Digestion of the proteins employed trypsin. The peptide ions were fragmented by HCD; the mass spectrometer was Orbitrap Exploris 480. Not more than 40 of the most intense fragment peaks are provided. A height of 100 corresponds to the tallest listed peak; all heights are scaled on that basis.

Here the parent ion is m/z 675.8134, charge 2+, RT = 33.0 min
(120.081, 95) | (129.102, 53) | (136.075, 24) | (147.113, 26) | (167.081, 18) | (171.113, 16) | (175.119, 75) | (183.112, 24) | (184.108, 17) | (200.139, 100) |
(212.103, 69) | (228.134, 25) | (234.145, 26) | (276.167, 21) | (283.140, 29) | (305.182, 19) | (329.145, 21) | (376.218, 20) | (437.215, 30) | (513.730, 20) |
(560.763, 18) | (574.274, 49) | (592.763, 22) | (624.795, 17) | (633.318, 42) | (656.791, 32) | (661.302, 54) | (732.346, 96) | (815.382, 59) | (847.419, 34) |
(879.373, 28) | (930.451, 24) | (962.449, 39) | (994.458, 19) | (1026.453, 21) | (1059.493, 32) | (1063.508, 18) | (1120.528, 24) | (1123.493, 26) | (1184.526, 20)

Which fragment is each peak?
ion	m/z
y1	175.119
y2	276.167
y5	633.318
y7	847.419
y8	994.458
y9	1123.493
b2	228.134
y8-CH4SO	930.451
y9-CH4SO	1059.493
a2	200.139

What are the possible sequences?
NLEM(+15.99)DVEVETR
Est. probability: 0.99